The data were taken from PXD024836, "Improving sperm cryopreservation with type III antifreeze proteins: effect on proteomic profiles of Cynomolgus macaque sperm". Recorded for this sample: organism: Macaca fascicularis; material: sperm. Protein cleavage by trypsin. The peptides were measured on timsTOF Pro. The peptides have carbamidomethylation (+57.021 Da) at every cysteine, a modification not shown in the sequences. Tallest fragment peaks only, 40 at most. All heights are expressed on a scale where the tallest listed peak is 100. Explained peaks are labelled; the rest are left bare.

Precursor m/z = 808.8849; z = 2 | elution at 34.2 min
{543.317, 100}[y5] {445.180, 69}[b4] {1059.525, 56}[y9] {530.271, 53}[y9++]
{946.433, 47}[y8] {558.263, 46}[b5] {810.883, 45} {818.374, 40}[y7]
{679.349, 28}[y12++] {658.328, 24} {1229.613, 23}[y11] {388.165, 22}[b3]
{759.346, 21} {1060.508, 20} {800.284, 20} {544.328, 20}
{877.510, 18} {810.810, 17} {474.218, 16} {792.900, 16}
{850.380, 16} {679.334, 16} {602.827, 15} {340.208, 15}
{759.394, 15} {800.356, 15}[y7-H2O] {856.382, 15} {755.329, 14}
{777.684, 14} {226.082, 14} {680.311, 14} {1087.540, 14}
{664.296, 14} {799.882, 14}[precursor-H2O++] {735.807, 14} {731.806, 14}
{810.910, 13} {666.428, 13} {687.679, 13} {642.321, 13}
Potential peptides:
* CVQGILQCDPGTIR [secure, 99%]
Mods: only the fixed ones
Calculated monoisotopic mass: 1615.7810 Da
Precursor error: -15.9 ppm
Cleavages seen: 7 of 13
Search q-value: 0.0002
Precursor neutral mass: 1615.755 Da
Residues whose order the peaks leave open: C1-V2, C8-D9, P10-R14